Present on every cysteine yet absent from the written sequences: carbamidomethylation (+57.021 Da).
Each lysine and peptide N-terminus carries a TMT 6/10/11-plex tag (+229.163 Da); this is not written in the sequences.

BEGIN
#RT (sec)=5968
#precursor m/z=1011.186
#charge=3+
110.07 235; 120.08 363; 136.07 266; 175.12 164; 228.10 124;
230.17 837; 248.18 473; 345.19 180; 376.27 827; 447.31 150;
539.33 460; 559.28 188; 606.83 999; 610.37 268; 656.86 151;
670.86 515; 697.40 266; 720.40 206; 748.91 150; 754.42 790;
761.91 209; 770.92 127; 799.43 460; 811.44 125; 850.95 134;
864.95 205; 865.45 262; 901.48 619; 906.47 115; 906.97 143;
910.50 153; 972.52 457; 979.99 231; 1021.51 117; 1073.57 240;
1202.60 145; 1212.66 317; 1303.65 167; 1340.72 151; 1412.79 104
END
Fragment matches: 376.27 y1; 539.33 y2; 610.37 y3; 697.40 y4; 754.42 y5; 901.48 y6; 972.52 y7; 1073.57 y8; 1202.60 y9; 1303.65 y10; 345.19 b1; 559.28 b3; 1212.66 b9; 606.83 b9²⁺; 1340.72 b10; 670.86 b10²⁺; 720.40 b11²⁺; 770.92 b12²⁺; 799.43 b13²⁺; 864.95 b14²⁺; 979.99 b16²⁺; 811.44 b5-NH3; 910.50 b6-NH3; 761.91 b12-H2O²⁺; 906.47 b15-H2O²⁺; 1021.51 b17-H2O²⁺; 120.08 imm. F; 136.07 imm. Y; 230.17 whole tag; 865.45 b14²⁺ iso1; 906.97 b15-H2O²⁺ iso1
Suggested sequence: DVDRIVGLDQVTGMTETAFGSAYK
Conf.: high
Mods: only the fixed ones
Calculated mass: 3030.5738 Da
Share of listed intensity explained: 86%
Protein: Myosin-10 (Myh10, Q61879)
Protein positions: 621-644
Order not shown by the fragments: V2-D3, R4-D9

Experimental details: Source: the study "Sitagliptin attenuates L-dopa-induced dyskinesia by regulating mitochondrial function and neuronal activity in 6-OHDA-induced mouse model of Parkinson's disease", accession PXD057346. Sample organism: Mus musculus. Recorded for this sample: run type: fraction series; material: striatum; mixed conditions: vehicle + L-dopa and sitagliptin + L-dopa; fraction: fraction 07. Protease for the digest: trypsin. Precursors were fragmented using HCD; instrument: Orbitrap Exploris 240.